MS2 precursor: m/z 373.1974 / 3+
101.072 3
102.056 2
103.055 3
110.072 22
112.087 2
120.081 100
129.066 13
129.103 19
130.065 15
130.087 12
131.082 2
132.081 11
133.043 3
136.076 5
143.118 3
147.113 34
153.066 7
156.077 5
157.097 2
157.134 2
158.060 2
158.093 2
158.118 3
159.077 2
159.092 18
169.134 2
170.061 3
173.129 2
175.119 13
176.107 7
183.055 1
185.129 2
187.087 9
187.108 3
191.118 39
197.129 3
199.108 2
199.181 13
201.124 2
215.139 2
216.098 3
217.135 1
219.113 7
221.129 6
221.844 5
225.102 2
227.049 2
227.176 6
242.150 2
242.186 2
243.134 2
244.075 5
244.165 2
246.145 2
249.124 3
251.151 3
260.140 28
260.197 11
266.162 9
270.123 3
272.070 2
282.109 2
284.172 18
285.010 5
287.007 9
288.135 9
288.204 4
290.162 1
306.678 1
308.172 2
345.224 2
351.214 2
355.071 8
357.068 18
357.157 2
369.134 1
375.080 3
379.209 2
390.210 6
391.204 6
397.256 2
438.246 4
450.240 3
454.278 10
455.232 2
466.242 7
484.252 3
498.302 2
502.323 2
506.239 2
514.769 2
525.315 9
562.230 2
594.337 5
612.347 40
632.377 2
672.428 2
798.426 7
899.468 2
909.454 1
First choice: AFTWSAGLHK
Confidence: confident, 99%
Formula: C53H76N14O13; Monoisotopic mass: 1116.5716 Da; Precursor mass error: -1.1 ppm; Explained intensity: 63%; Protein: Zinc finger protein 486 (ZNF486, Q96H40); Position in protein: 386-395; Precursor neutral mass: 1116.570 Da; Order taken from the database: A1-F2
Marked peaks:
ion	m/z
immonium F	120.081
y6	612.347
a2	191.118
y1	147.113
int TW-CO	260.140
immonium H	110.072
y1-H2O	129.103
immonium W	159.092
y2	284.172
int AG	129.066
y1-NH3	130.087
y4	454.278
y5	525.315
y2-H2O	266.162
int TW	288.135
y7	798.426
b2	219.113
y7-NH3^2	391.204
int FT-CO	221.129
y6-H2O	594.337
int LH	251.151
int TW-H2O	270.123
int SAG	216.098
int AG-CO	101.072
int FT	249.124
y8^2	450.240
b4	506.239
int AGLH	379.209
int AGL	242.150
int SA	159.077
int GLH	308.172
y3	397.256
y8	899.468
int SA-CO	131.082
y9-H2O^2	514.769
y6^2	306.678

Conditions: The analysed material came from Homo sapiens. Enzyme: trypsin. The spectra were recorded with HCD fragmentation.